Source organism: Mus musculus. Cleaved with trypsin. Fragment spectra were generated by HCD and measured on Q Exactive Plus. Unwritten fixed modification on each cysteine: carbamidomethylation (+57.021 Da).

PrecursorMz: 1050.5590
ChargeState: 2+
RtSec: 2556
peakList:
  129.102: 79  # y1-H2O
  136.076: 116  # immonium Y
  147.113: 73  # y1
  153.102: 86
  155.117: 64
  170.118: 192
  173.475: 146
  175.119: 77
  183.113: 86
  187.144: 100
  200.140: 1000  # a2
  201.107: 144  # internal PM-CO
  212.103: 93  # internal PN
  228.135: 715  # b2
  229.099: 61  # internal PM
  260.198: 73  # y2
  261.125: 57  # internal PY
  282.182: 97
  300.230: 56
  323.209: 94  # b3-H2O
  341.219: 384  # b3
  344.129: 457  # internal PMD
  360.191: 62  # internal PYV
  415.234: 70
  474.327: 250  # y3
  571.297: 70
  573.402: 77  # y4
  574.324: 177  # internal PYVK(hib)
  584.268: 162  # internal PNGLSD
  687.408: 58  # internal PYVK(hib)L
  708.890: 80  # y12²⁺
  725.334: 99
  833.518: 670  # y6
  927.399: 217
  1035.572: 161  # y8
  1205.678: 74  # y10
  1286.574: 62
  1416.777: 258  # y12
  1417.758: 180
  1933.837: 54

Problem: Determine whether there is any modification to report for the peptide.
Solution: Yes: hydroxyisobutyrylation on K16.

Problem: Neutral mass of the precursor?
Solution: From (m/z − 1.00728) × 2 we get 2099.103 Da.

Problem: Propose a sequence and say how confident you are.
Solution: NLIPMDPNGLSDPYVK(hib)LK
Match confidence: 90%